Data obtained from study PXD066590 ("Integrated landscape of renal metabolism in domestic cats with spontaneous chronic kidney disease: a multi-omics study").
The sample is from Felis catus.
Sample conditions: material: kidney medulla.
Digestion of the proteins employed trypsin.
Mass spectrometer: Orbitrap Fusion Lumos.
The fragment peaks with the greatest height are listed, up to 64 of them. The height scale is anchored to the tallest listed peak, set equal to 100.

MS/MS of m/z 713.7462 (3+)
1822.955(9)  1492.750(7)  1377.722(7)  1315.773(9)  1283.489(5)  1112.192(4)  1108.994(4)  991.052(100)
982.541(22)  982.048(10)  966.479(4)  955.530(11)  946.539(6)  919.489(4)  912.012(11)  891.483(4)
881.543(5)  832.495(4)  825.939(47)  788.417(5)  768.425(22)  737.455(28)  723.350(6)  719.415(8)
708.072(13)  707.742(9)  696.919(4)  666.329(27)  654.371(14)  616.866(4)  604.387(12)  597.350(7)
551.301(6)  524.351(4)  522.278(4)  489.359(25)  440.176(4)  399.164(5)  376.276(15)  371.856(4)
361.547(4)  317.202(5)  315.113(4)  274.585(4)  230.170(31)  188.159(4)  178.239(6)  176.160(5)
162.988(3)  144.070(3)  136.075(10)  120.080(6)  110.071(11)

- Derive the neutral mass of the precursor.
  Computed: 2138.217 Da. Method: (m/z − 1.00728) × 3.

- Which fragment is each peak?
  376.28 = y1 +K(tmt), 489.36 = y2 +L, 604.39 = y3 +D, 719.42 = y4 +D, 832.50 = y5 +I, 946.54 = y6 +N, 737.46 = y9 2+ +GLK(tmt), 912.01 = y12 2+ +FSD, 317.20 = b1 +(tmt)-S, 551.30 = b3 +FS, 666.33 = b4 +D, 723.35 = b5 +G, 597.35 = b7 2+ +LK(tmt), 654.37 = b8 2+ +N, 768.43 = b10 2+ +ID, 825.94 = b11 2+ +D, 707.74 = parent-H2O 3+, 708.07 = parent-NH3 3+, 120.08 = F immonium, 230.17 = whole tag

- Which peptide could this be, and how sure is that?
  (tmt)-SFSDGLK(tmt)NIDDLK(tmt), 0.99

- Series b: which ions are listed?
  b1, b3, b4, b5, b7, b8, b10 and b11.

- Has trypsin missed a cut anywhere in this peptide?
  Missed sites: 1, after K7.